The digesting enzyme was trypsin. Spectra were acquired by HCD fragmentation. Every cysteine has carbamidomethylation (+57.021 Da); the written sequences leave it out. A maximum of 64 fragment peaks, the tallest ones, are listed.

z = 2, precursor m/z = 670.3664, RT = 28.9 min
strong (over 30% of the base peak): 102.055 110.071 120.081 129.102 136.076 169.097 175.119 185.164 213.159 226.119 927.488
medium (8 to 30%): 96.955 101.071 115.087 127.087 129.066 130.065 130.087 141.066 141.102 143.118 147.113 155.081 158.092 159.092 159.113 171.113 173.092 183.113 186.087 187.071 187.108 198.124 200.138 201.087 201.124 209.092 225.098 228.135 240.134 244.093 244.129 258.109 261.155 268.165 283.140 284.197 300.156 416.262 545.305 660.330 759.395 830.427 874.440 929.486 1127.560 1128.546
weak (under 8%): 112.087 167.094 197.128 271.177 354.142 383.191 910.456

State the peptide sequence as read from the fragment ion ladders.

Precursor record: m/z 670.3664 | charge 2+ | neutral mass 1338.718 Da.

From a start of water plus a proton (19.018), the y ions read from the C-terminal end:
y1 175.119: +156.101 = R
y3 416.262: +241.143 = possibly L/I + Q (order not shown)
y4 545.305: +129.043 = E
y5 660.330: +115.025 = D
y6 759.395: +99.065 = V
y7 830.427: +71.032 = A
y8 927.488: +97.061 = P
y10 1127.560: +200.072 = possibly A + E (order not shown)
What is left from the last y ion to MH+: 212.17 = possibly L/I + V (order not shown)

b series read N-terminus first; origin at a proton (1.007):
b2 213.159: +212.152 = possibly L/I + V (order not shown)
b3 284.197: +71.038 = A

Across the two ladders, b 284.197 to the complement of y 927.488: 129.05 = E

What the steps support is [212.152]AEPAVDE[241.143]R; they leave the rest open.

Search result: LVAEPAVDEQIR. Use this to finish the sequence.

212.152 Da is LV, whose residues add up to 212.152.
241.143 Da is QI, whose residues add up to 241.143.
The peptide's calculated mass is 1338.714 Da.

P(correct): 0.99
Ion assignments: 101.07: Imm-Q | 102.06: Imm-E | 112.09: Imm-R-NH3 | 158.09: y1-NH3 | 175.12: y1 | 185.16: a2 | 213.16: b2 | 268.17: int(PAV) | 271.18: y2-NH3 | 284.20: b3 | 300.16: int(VAE) | 383.19: int(PAVD) | 416.26: y3 | 545.31: y4 | 660.33: y5 | 759.40: y6 | 830.43: y7 | 910.46: y8-NH3 | 927.49: y8 | 1127.56: y10